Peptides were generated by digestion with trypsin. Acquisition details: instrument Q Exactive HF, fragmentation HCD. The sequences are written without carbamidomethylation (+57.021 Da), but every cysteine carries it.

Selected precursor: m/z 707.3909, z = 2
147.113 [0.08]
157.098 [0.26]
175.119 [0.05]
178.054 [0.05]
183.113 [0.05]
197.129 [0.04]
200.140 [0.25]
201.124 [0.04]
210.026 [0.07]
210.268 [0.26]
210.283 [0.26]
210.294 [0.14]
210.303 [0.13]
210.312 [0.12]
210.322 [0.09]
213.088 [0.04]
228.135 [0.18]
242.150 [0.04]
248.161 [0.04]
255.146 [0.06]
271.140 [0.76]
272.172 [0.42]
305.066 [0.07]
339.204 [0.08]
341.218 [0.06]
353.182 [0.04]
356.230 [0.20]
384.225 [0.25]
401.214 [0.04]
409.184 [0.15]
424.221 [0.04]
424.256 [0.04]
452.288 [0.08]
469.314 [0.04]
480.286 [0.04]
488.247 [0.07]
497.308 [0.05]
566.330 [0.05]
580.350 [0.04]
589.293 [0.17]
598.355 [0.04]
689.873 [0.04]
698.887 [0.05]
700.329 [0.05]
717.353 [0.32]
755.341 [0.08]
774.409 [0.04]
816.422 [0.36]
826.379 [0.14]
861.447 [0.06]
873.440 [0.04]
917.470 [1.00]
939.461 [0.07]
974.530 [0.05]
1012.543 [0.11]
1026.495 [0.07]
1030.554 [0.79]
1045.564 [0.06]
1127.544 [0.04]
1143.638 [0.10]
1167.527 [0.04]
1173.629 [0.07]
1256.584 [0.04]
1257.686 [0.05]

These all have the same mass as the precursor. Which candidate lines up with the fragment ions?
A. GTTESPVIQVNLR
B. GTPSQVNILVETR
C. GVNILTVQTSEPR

Answer C: GVNILTVQTSEPR.

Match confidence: firm
Peak labels: 157.098 -> b2; 175.119 -> y1; 183.113 -> int. TV-H2O; 200.140 -> int. NI-CO; 201.124 -> int. TV; 228.135 -> int. NI; 255.146 -> y2-NH3; 271.140 -> b3; 272.172 -> y2; 341.218 -> int. NIL; 356.230 -> a4; 384.225 -> b4; 401.214 -> y3; 469.314 -> a5; 480.286 -> b5-NH3; 488.247 -> y4; 497.308 -> b5; 580.350 -> b6-H2O; 589.293 -> y5; 598.355 -> b6; 700.329 -> y6-NH3; 717.353 -> y6; 816.422 -> y7; 917.470 -> y8; 1012.543 -> y9-H2O; 1030.554 -> y9; 1143.638 -> y10; 1257.686 -> y11